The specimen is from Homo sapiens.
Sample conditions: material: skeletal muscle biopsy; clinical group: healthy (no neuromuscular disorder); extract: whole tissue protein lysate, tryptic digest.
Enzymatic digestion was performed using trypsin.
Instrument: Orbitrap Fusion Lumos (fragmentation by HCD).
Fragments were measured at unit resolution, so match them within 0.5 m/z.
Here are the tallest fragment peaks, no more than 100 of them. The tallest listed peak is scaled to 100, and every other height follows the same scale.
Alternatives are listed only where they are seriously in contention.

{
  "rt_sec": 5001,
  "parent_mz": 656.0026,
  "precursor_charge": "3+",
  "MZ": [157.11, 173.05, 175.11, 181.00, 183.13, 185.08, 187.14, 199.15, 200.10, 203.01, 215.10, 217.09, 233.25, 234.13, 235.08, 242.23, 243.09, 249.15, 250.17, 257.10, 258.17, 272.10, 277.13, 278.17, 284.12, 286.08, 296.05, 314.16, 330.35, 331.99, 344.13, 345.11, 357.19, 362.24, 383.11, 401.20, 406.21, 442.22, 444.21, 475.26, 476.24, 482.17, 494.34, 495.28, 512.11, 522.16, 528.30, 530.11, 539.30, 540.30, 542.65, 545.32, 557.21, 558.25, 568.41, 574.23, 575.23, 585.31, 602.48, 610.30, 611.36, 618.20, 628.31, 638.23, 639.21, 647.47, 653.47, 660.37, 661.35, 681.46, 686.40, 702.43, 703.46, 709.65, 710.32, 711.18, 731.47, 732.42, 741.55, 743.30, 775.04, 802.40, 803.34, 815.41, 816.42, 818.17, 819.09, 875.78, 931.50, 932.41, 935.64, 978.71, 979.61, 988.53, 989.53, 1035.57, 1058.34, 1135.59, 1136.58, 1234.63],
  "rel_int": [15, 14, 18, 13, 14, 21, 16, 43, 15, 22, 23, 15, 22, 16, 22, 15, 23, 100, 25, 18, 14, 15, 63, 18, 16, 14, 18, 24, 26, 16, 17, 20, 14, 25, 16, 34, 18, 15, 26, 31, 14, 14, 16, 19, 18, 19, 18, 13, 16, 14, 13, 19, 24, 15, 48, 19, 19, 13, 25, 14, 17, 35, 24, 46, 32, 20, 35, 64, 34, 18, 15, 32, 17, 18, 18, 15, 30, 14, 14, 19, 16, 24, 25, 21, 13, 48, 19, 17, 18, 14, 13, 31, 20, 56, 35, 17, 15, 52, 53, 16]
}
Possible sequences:
  (ac)-SSDSELAVFGEAAPFLRK	99%
Modified residues: acetylation on the N-terminus; Error: +0.8 ppm; Matched intensity: 25%; Bonds covered: 11 of 17; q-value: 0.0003; Order not shown by the fragments: S1-S2, S4-L6, F15-K18
Ion assignments:
b2 217.09
y9(2+) 495.28
y4-18 545.32
y10(2+) 568.41
b12(2+) or y11(2+) 618.20
y12(2+) 653.47
y5 660.37
b14(2+) 702.43
y6 731.47
y6 M+1 732.42
y7 802.40
a8 803.34
y15(2+) 818.17
y8 931.50
y9 988.53
y9 M+1 989.53
y10 1135.59
y11 1234.63